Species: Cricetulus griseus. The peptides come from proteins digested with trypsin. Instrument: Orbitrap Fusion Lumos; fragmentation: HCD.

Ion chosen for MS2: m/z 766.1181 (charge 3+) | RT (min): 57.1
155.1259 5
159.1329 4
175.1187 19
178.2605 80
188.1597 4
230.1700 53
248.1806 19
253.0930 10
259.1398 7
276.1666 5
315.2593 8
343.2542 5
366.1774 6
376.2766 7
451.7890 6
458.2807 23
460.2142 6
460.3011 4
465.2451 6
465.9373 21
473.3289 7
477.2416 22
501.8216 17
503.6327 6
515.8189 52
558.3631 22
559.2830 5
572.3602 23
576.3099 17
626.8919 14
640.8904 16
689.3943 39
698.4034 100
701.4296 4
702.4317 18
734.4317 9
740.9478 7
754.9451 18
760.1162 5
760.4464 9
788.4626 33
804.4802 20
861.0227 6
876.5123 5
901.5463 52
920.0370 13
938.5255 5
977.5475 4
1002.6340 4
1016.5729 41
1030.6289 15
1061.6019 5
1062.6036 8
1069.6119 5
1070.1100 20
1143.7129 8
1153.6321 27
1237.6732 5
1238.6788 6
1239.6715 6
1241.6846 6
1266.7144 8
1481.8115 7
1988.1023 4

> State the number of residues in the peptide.
17 residues.

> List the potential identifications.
{"(+229.16)-LDK(+229.16)SQIHDIVLVGGSTR": "confident, 99%"}

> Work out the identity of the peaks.
y1: 175.1187
y2: 276.1666
y5: 477.2416
y6: 576.3099
y7: 689.3943
y8: 788.4626
y9: 901.5463
y10: 1016.5729
y11: 1153.6321
y12: 1266.7144
y14: 1481.8115
y15²⁺: 920.0370
y16²⁺: 977.5475
b1: 343.2542
b2: 458.2807
b4²⁺: 451.7890
b5: 1030.6289
b5²⁺: 515.8189
b6: 1143.7129
b6²⁺: 572.3602
b7²⁺: 640.8904
b8²⁺: 698.4034
b9²⁺: 754.9451
b10²⁺: 804.4802
b11²⁺: 861.0227
y2-NH3: 259.1398
y5-NH3: 460.2142
y6-NH3: 559.2830
a1: 315.2593
a5: 1002.6340
precursor-H2O³⁺: 760.1162
precursor-NH3³⁺: 760.4464
internal-HD: 253.0930
internal-IHD: 366.1774
internal-HDIV: 465.2451
whole tag: 230.1700

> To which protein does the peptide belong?
Heat shock cognate 71 kDa protein (HSPA8, P19378), residues 326 to 342 (shared; other genes: 4).

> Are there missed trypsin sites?
Missed sites: 1, after K3.